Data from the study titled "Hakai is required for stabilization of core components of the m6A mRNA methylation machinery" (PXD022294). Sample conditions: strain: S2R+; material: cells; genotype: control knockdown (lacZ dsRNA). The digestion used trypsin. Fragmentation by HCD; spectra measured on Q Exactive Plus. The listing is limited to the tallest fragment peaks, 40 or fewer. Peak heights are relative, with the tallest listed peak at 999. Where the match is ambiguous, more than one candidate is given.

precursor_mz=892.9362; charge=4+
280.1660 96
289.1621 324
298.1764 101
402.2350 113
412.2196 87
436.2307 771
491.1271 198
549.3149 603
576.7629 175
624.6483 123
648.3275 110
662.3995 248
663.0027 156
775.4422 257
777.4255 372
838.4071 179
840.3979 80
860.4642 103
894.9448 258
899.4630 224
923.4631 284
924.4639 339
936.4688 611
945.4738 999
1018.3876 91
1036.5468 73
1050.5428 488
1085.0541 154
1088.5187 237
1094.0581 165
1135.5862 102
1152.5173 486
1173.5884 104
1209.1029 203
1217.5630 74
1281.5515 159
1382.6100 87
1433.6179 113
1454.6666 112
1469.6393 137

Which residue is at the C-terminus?
Arginine (R)

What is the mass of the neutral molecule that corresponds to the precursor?
M = (m/z − 1.00728) × 4 = 3567.716 Da.

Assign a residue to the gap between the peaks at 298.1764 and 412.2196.
The gap equals 114.0432 and corresponds to asparagine (N), which has a residue mass of 114.0429.

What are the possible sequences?
PLSNPFKDPNVAHEELTPLSTEC(nem)M(ox)DLLFNR, secure

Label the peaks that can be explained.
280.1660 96 b3-H2O
289.1621 324 y2
298.1764 101 b3
402.2350 113 unknown
412.2196 87 b4
436.2307 771 y3
491.1271 198 int C(nem)M(ox)D
549.3149 603 y4
576.7629 175 y8^2
624.6483 123 unknown
648.3275 110 unknown
662.3995 248 y5
663.0027 156 b18^3
775.4422 257 unknown
777.4255 372 y6
838.4071 179 b15^2
840.3979 80 y13^2
860.4642 103 y7-CH4SO
894.9448 258 b16^2
899.4630 224 b8
923.4631 284 unknown
924.4639 339 y7
936.4688 611 b17-H2O^2
945.4738 999 b17^2
1018.3876 91 unknown
1036.5468 73 unknown
1050.5428 488 b19^2
1085.0541 154 b20-H2O^2
1088.5187 237 y8-CH4SO
1094.0581 165 b20^2
1135.5862 102 b21-H2O^2
1152.5173 486 y8
1173.5884 104 unknown
1209.1029 203 b22^2
1217.5630 74 y9-CH4SO
1281.5515 159 y9
1382.6100 87 y10
1433.6179 113 unknown
1454.6666 112 unknown
1469.6393 137 y11